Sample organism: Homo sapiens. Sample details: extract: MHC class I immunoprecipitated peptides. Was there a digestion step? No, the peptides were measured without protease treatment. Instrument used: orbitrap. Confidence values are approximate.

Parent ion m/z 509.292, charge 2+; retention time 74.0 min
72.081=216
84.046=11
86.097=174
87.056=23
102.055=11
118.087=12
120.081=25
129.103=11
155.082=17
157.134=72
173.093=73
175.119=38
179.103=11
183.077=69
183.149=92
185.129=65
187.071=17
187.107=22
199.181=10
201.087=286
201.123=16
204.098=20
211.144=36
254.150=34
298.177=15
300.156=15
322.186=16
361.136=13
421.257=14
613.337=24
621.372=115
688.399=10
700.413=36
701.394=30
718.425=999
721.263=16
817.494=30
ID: EAVPLSVFR
Confidence: 99%
Other contenders: -
Modified residues: none | Calculated mass: 1016.5655 Da | Share of listed intensity explained: 87% | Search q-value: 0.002
Interpreted peaks: 175.119 is y1, 322.186 is y2, 421.257 is y3, 621.372 is y5, 718.425 is y6, 817.494 is y7, 201.087 is b2, 300.156 is b3, 700.413 is y6-H2O, 701.394 is y6-NH3, 183.077 is b2-H2O, 102.055 is a1, 173.093 is a2, 183.149 is int PL-CO, 187.107 is int SV, 201.123 is int LS, 211.144 is int PL, 298.177 is int PLS, 72.081 is V immonium, 84.046 is E-H2O immonium, 86.097 is L/I immonium, 120.081 is F immonium